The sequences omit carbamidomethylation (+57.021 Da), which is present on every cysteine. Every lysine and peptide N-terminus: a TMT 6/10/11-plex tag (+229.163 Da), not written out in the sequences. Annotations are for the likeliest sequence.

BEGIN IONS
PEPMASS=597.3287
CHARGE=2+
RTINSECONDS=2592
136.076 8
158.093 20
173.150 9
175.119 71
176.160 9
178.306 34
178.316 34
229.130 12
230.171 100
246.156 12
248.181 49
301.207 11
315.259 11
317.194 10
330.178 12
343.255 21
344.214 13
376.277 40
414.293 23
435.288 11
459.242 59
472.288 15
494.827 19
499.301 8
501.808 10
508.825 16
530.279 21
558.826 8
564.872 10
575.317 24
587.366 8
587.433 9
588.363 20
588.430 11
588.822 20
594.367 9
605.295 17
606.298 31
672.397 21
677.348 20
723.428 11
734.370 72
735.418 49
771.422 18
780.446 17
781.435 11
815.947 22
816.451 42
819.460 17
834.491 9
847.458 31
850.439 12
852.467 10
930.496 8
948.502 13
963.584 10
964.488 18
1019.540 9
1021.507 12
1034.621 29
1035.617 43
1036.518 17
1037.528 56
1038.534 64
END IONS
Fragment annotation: 158.093 is y1-NH3, 175.119 is y1, 229.130 is y2-NH3, 230.171 is whole tag, 246.156 is y2, 330.178 is y3-NH3, 344.214 is b1, 459.242 is b2, 499.301 is y5-H2O, 530.279 is b3, 588.822 is parent-NH3++, 677.348 is b4, 734.370 is b5, 735.418 is y7, 819.460 is a6, 847.458 is b6, 850.439 is y8, 930.496 is b7-H2O, 948.502 is b7, 1019.540 is b8
Proposed peptide: NDAFGITAR
Match confidence: 0.99
Elemental formula: C49[13C]4H85N14[15N]O16
Monoisotopic mass: 1192.6403 Da
Precursor error: +2.1 ppm
Share of listed intensity explained: 39%
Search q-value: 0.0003
Observed mass: 1192.643 Da

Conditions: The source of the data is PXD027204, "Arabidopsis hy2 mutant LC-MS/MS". Species: Arabidopsis thaliana. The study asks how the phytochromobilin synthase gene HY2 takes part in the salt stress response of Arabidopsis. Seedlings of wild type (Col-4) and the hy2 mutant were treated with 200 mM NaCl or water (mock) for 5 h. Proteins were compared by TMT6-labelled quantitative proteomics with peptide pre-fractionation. Experimental condition: strain: Col-4; material: seedlings; genotype: wild type; medium: half-strength Murashige and Skoog, 1% sucrose, agar; fraction: 5. Proteolytic enzyme: trypsin. Fragment spectra were generated by HCD and measured on Orbitrap Fusion Lumos.